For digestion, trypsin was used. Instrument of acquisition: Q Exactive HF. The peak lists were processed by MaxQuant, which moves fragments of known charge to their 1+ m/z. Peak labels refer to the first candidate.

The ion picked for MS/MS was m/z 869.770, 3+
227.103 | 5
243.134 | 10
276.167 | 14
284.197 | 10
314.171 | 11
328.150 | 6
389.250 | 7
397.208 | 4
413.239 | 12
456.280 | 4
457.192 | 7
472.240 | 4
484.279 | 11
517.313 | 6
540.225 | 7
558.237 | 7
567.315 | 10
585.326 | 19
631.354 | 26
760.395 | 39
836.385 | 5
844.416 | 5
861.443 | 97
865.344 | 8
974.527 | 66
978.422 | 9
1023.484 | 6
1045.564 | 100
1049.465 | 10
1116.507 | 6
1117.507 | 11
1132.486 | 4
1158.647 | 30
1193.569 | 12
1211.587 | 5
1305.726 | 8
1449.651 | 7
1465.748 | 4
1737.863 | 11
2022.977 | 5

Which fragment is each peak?
227.10 is int. PE; 243.13 is int. LE; 276.17 is y2; 284.20 is b3; 314.17 is int. LEA; 328.15 is int. TPE; 389.25 is y3; 413.24 is b4; 456.28 is a5; 457.19 is int. PETE; 484.28 is b5; 517.31 is y4; 558.24 is int. PETET; 567.32 is b6-H2O; 585.33 is b6; 631.35 is y5; 760.40 is y6; 844.42 is y7-NH3; 861.44 is y7; 974.53 is y8; 1045.56 is y9; 1158.65 is y10; 1305.73 is y11; 1449.65 is b13; 1465.75 is y12; 2022.98 is y17

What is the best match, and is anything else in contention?
AVLEATPETETC[+57.0215]FIAITENQITR (very high)

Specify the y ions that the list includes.
y2, y3, y4, y5, y6, y7, y8, y9, y10, y11, y12 and y17.

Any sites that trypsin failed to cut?
Zero.

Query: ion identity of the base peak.
You are looking at y9 at m/z 1045.564, which corresponds to the last 9 residues (AITENQITR), charge 1+.

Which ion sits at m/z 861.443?
The ion y7 accounts for m/z 861.443: the last 7 residues (TENQITR), charge 1+.